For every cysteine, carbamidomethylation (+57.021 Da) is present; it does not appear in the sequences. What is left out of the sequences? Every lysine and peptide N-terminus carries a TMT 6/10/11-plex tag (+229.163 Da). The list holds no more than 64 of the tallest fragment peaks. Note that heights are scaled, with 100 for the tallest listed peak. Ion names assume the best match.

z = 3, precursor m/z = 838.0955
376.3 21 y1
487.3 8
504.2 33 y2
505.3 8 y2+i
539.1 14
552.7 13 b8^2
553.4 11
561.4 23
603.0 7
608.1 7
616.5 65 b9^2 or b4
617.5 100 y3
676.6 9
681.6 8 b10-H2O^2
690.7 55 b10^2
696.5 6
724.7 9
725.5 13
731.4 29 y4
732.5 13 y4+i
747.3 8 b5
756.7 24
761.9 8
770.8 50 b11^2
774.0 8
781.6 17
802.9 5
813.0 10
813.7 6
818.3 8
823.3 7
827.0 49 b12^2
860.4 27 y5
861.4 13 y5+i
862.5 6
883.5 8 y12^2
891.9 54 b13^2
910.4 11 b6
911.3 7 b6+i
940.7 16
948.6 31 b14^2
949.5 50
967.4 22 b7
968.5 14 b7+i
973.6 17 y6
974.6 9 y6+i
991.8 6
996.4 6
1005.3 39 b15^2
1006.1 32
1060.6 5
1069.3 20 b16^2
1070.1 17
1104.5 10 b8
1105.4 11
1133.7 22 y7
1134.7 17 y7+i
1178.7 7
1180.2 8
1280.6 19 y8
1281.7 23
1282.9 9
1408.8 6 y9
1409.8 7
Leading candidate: SAIDMYGHQFCIENLQK - 99%
PTMs: only the fixed ones
Theoretical neutral mass: 2511.2656 Da
Error: -0.4 ppm
Protein match: Acetyl-CoA carboxylase 1 (ACACA, Q13085)
Location: 1106-1122
Species: Homo sapiens
Peptide ends: one end was not made by the enzyme

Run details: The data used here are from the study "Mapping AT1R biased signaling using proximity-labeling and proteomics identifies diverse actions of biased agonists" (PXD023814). Taxon: Homo sapiens. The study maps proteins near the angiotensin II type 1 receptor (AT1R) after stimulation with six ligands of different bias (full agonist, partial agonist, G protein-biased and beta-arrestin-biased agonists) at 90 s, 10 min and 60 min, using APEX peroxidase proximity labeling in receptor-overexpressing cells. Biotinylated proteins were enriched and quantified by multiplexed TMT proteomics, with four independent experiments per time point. The protease here was trypsin. Fragmented by CID. Fragment m/z values are accurate only to about 0.5.